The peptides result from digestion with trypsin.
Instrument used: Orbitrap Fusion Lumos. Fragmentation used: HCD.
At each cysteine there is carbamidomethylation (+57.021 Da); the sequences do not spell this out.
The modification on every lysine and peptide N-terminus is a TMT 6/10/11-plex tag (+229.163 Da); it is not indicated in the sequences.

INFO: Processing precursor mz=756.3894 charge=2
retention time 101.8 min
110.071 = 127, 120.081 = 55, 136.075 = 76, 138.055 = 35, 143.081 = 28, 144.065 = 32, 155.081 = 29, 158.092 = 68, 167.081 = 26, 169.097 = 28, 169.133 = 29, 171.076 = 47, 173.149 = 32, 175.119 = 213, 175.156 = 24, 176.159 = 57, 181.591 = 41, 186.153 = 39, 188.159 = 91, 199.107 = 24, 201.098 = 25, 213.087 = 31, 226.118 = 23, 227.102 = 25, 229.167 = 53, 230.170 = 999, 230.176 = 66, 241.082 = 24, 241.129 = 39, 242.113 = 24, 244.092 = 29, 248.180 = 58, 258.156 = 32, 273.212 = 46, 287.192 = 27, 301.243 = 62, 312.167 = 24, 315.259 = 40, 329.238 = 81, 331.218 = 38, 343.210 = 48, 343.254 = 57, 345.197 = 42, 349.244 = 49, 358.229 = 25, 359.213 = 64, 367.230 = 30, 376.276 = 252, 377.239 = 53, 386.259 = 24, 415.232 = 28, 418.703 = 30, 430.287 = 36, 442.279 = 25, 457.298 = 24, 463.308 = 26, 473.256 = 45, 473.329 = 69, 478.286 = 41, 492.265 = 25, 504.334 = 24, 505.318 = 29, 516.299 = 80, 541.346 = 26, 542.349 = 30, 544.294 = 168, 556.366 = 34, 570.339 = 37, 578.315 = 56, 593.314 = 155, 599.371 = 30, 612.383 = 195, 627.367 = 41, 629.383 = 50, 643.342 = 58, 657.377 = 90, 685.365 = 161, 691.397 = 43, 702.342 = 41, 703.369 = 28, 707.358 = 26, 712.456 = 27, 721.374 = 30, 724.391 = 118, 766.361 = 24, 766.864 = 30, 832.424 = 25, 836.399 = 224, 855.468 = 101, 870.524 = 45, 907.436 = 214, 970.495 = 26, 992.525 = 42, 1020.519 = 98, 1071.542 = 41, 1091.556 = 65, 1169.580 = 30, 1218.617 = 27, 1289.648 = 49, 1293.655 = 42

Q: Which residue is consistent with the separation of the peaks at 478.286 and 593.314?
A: Taking the difference yields 115.028, in agreement with aspartate (D), residue mass 115.027.

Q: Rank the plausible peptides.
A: FTDQDALAVM[Oxidation]R (very high, 99%)

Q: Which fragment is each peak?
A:
120.081	Imm-F
158.092	y1-NH3
175.119	y1
230.170	tag ion
258.156	y2-CH4SO
349.244	a1
377.239	b1
478.286	b2
492.265	y4
541.346	y5-CH4SO
593.314	b3
612.383	y6-CH4SO
721.374	b4
724.391	parent-CH4SO++
836.399	b5
855.468	y8-CH4SO
907.436	b6
970.495	y9-CH4SO
992.525	a7
1020.519	b7
1071.542	y10-CH4SO
1091.556	b8

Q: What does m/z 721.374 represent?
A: m/z 721.374 is due to b4, that is, the first 4 residues (FTDQ), charge 1+.

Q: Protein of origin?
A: AIG1-type G domain-containing protein (A0A8D0RLY0), residues 137 to 147; the same sequence is also encoded elsewhere (other genes: 8).